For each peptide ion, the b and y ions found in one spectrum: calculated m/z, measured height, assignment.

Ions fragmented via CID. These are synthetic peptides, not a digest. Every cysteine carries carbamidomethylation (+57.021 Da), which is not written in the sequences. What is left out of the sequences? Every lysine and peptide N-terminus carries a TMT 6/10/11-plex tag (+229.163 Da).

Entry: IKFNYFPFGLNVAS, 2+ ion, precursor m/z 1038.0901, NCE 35
560.304[1%] (y6)
700.512[5%] (b2)
707.372[1%] (y7)
758.442[10%] (b8²⁺)
786.953[18%] (b9²⁺)
804.425[13%] (y8)
843.495[27%] (b10²⁺)
847.581[4%] (b3)
866.967[2%] (y13²⁺)
900.516[88%] (b11²⁺)
950.050[100%] (b12²⁺)
951.493[13%] (y9)
961.624[5%] (b4)
985.569[81%] (b13²⁺)
1114.557[1%] (y10)
1124.687[12%] (b5)
1271.755[46%] (b6)
1375.668[1%] (y12)
1515.876[5%] (b8)
1572.898[2%] (b9)
1685.982[3%] (b10)
1732.926[2%] (y13)

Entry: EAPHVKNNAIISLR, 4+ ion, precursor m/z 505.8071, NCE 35
175.119[2%] (y1)
332.684[25%] (b4²⁺)
359.213[3%] (b1)
374.234[18%] (b6³⁺)
375.235[8%] (y3)
382.219[7%] (b5²⁺)
412.248[18%] (b7³⁺)
430.250[9%] (b2)
450.767[56%] (y8²⁺)
473.942[100%] (b9³⁺)
488.319[28%] (y4)
498.642[3%] (y11³⁺)
511.637[7%] (b10³⁺)
527.303[8%] (b3)
530.993[1%] (y12³⁺)
549.331[5%] (b11³⁺)
554.672[3%] (y13³⁺)
560.848[3%] (b6²⁺)
578.342[2%] (b12³⁺)
601.403[21%] (y5)
617.869[2%] (b7²⁺)
629.396[32%] (y9²⁺)
664.362[7%] (b4)
672.440[9%] (y6)
674.891[2%] (b8²⁺)
678.930[24%] (y10²⁺)
710.409[4%] (b9²⁺)
747.459[2%] (y11²⁺)
766.951[2%] (b10²⁺)
786.483[3%] (y7)
900.526[3%] (y8)

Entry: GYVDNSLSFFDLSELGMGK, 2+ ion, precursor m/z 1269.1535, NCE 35
376.276[8%] (y1)
433.297[18%] (y2)
450.255[12%] (b2)
549.323[12%] (b3)
564.338[6%] (y3)
621.359[29%] (y4)
663.352[7%] (y10²⁺)
664.350[83%] (b4)
734.443[25%] (y5)
778.393[18%] (b5)
780.402[11%] (y12²⁺)
863.486[13%] (y6)
865.425[22%] (b6)
950.518[36%] (y7)
978.509[25%] (b7)
1063.602[100%] (y8)
1065.541[20%] (b8)
1178.629[33%] (y9)
1212.610[17%] (b9)
1325.697[29%] (y10)
1359.678[15%] (b10)
1472.766[19%] (y11)
1474.705[87%] (b11)
1559.798[37%] (y12)
1587.789[11%] (b12)
1672.882[10%] (y13)
1674.821[6%] (b13)
1759.914[12%] (y14)
1803.864[13%] (b14)
1873.957[43%] (y15)
1916.948[9%] (b15)
1973.969[3%] (b16)
1988.984[9%] (y16)

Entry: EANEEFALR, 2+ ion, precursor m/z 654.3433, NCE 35
288.203[3%] (y2)
359.213[26%] (b1)
430.250[10%] (b2)
506.309[72%] (y4)
544.293[17%] (b3)
635.351[43%] (y5)
673.335[43%] (b4)
764.394[7%] (y6)
802.378[100%] (b5)
878.437[14%] (y7)
949.474[73%] (y8)
1020.484[62%] (b7)
1133.568[35%] (b8)

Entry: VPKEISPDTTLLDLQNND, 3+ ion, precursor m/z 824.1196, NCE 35
329.239[4%] (b1)
362.131[5%] (y3)
392.278[2%] (b3²⁺)
456.800[5%] (b4²⁺)
490.189[7%] (y4)
513.342[18%] (b5²⁺)
556.858[21%] (b6²⁺)
603.273[5%] (y5)
662.897[9%] (b8²⁺)
713.421[8%] (b9²⁺)
718.300[15%] (y6)
763.945[19%] (b10²⁺)
783.549[2%] (b3)
831.384[1%] (y7)
877.029[100%] (b12²⁺)
912.592[1%] (b4)
934.543[49%] (b13²⁺)
944.468[4%] (y8)
991.085[71%] (b14²⁺)
1045.516[4%] (y9)
1055.114[69%] (b15²⁺)
1071.560[25%] (y17²⁺)
1112.708[19%] (b6)
1358.643[3%] (y12)
1445.675[2%] (y13)

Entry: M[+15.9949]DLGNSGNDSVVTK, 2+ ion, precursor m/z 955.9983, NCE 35
376.276[18%] (y1)
377.206[5%] (b1)
477.323[33%] (y2)
492.233[15%] (b2)
576.392[27%] (y3)
605.317[7%] (b3)
662.338[3%] (b4)
675.460[6%] (y4)
762.492[100%] (y5)
776.381[7%] (b5)
863.413[4%] (b6)
877.519[11%] (y6)
920.435[1%] (b7)
991.562[4%] (y7)
1034.477[3%] (b8)
1048.584[16%] (y8)
1135.616[16%] (y9)
1149.504[44%] (b9)
1236.536[3%] (b10)
1249.659[7%] (y10)
1306.680[23%] (y11)
1335.605[9%] (b11)
1419.764[42%] (y12)
1434.673[11%] (b12)
1534.791[10%] (y13)
1535.721[10%] (b13)

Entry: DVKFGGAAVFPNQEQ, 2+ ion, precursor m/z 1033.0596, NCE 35
345.197[1%] (b1)
444.266[3%] (b2)
518.221[2%] (y4)
567.340[4%] (b7²⁺)
602.858[10%] (b8²⁺)
615.273[35%] (y5)
652.392[17%] (b9²⁺)
725.927[25%] (b10²⁺)
762.342[36%] (y6)
774.453[1%] (b11²⁺)
801.523[5%] (b3)
831.474[8%] (b12²⁺)
860.965[2%] (y14²⁺)
861.410[2%] (y7)
895.504[18%] (b13²⁺)
932.447[2%] (y8)
948.592[7%] (b4)
960.025[52%] (b14²⁺)
1005.613[5%] (b5)
1062.635[3%] (b6)
1117.527[1%] (y11)
1133.672[13%] (b7)
1204.709[22%] (b8)
1264.596[1%] (y12)
1303.777[79%] (b9)
1450.846[100%] (b10)
1621.854[5%] (y13)
1661.942[2%] (b12)
1720.922[2%] (y14)

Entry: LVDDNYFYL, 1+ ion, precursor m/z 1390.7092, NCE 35
442.323[5%] (b2)
557.350[26%] (b3)
672.377[55%] (b4)
786.419[27%] (b5)
949.483[57%] (b6)
1096.551[100%] (b7)
1259.615[96%] (b8)

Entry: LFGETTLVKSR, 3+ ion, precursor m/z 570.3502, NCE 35
175.119[2%] (y1)
262.151[1%] (y2)
310.208[1%] (y3²⁺)
343.254[7%] (b1)
359.742[3%] (y4²⁺)
416.284[4%] (y5²⁺)
466.808[2%] (y6²⁺)
490.323[5%] (b2)
517.332[29%] (y7²⁺)
547.344[4%] (b3)
610.364[10%] (y9²⁺)
619.409[5%] (y3)
676.387[22%] (b4)
683.898[40%] (y10²⁺)
718.477[5%] (y4)
724.450[14%] (b9²⁺)
767.966[20%] (b10²⁺)
777.434[100%] (b5)
831.561[2%] (y5)
878.482[7%] (b6)
932.609[2%] (y6)
991.566[3%] (b7)
1033.657[1%] (y7)
1090.635[2%] (b8)

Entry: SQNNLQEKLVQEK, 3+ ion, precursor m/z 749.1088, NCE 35
317.202[5%] (b1)
376.276[25%] (y1)
445.261[5%] (b2)
505.318[23%] (y2)
559.304[9%] (b3)
601.897[58%] (y6²⁺)
633.377[39%] (y3)
666.419[17%] (y7²⁺)
673.347[9%] (b4)
700.899[100%] (b8²⁺)
730.448[14%] (y8²⁺)
732.445[36%] (y4)
757.441[33%] (b9²⁺)
786.431[8%] (b5)
786.990[22%] (y9²⁺)
806.975[75%] (b10²⁺)
844.011[8%] (y10²⁺)
845.529[17%] (y5)
871.004[38%] (b11²⁺)
914.489[9%] (b6)
935.525[47%] (b12²⁺)
965.062[12%] (y12²⁺)
1043.532[13%] (b7)
1202.787[3%] (y6)
1331.830[5%] (y7)
1459.888[3%] (y8)
1513.874[1%] (b9)
1612.942[1%] (b10)

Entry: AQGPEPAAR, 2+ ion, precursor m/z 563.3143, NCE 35
175.119[12%] (y1)
246.156[2%] (y2)
272.148[1%] (y5²⁺)
301.207[10%] (b1)
317.193[2%] (y3)
414.246[94%] (y4)
429.266[13%] (b2)
486.287[12%] (b3)
543.289[1%] (y5)
583.340[2%] (b4)
640.341[8%] (y6)
697.363[16%] (y7)
712.383[100%] (b5)
809.435[6%] (b6)
825.421[11%] (y8)
880.473[11%] (b7)
951.510[17%] (b8)

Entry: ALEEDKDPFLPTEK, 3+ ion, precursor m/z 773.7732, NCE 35
376.276[2%] (y1)
505.318[1%] (y2)
543.334[2%] (b3)
572.834[2%] (b6²⁺)
606.366[1%] (y3)
630.348[100%] (b7²⁺)
672.377[2%] (b4)
703.419[22%] (y4)
752.408[9%] (b9²⁺)
766.958[3%] (y9²⁺)
787.404[10%] (b5)
808.950[17%] (b10²⁺)
816.503[4%] (y5)
824.472[2%] (y10²⁺)
888.993[1%] (y11²⁺)
953.514[1%] (y12²⁺)
972.522[2%] (b13²⁺)
1010.056[2%] (y13²⁺)
1060.624[39%] (y7)
1259.688[2%] (b7)